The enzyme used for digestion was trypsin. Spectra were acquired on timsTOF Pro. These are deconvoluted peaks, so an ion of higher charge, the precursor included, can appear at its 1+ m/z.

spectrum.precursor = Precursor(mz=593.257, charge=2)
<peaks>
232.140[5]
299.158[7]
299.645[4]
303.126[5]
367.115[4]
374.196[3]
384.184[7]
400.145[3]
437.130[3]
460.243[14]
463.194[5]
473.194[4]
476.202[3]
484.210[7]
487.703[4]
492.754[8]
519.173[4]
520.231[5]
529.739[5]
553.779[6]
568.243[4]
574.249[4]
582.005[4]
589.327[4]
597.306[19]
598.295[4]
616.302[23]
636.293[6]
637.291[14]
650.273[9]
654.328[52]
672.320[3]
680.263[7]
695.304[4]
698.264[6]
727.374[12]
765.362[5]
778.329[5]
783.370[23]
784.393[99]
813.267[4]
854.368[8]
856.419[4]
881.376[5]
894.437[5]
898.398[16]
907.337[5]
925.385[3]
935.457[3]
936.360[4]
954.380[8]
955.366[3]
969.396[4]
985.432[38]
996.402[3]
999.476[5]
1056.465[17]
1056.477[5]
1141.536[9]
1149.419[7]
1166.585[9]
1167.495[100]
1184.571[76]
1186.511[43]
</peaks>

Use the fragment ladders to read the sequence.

Precursor m/z 593.257 at 2+ works out to 1184.499 Da neutral mass.

y ladder from the C-terminus, baseline water + proton = 19.018:
y2 232.140: +213.122 = perhaps G + R, or N + V (order unknown)
y4 460.243: +228.103 = perhaps D + L/I, or E + V, or M + P, or N + N (order unknown)
y5 597.306: +137.063 = H
y6 654.328: +57.022 = G
y7 783.370: +129.042 = E
y8 898.398: +115.028 = D
y9 985.432: +87.034 = S
y10 1056.465: +71.033 = A
From the end of the y ladder to the whole peptide (MH+): 129.04 = E

These singly charged ions give only part of the sequence: EASDEGH<gap 228.103><gap 213.122>.

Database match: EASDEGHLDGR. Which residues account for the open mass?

- LD: calculated 228.111, observed 228.103
- GR: calculated 213.123, observed 213.122
The peptide's calculated mass is 1184.506 Da.

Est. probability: 0.99
Peak annotations: 232.140 y2, 299.158 y5++, 460.243 y4, 484.210 y9-H2O++, 520.231 y10-NH3++, 597.306 y5, 654.328 y6, 765.362 y7-H2O, 783.370 y7, 881.376 y8-NH3, 898.398 y8, 936.360 b9-H2O, 954.380 b9, 985.432 y9, 1056.465 y10